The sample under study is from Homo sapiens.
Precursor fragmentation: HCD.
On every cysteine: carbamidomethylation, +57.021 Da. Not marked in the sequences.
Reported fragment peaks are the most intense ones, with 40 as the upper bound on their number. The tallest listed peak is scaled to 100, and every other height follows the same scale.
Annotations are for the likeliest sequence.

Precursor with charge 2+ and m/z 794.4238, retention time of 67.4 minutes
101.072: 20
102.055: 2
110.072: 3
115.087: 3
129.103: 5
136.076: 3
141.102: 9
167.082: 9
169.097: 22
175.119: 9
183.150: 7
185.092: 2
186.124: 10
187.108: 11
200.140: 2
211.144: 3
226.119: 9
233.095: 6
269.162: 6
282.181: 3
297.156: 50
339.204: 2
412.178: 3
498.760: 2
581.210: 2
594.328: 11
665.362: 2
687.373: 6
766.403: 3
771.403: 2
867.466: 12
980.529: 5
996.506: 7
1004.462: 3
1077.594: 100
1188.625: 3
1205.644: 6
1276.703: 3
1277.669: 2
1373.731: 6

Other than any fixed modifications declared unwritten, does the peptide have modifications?
None to report.

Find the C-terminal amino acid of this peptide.
Arginine [R].

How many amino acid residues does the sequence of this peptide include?
The peptide is 14 residues long.

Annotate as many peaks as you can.
imm. Q 101.072 | imm. E 102.055 | int(PA-CO) 141.102 | int(PA) 169.097 | y1 175.119 | int(PI-CO) 183.150 | a2 187.108 | int(PI) 211.144 | int(QP) 226.119 | int(PAQ) 297.156 | int(QPI) 339.204 | y10-H2O 2+ 594.328 | y5 665.362 | y12 2+ 687.373 | y6 766.403 | y7 867.466 | y8 980.529 | y9 1077.594 | y10-NH3 1188.625 | y10 1205.644 | y11 1276.703 | y12 1373.731

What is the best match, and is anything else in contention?
DVPAQPITTTFLER
Probability: 0.99

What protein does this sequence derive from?
Amine oxidase [flavin-containing] B (MAOB, P27338), residues 471 to 484.

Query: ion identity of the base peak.
The ion observed at m/z 1077.594 is y9. It represents the last 9 residues (PITTTFLER), charge 1+.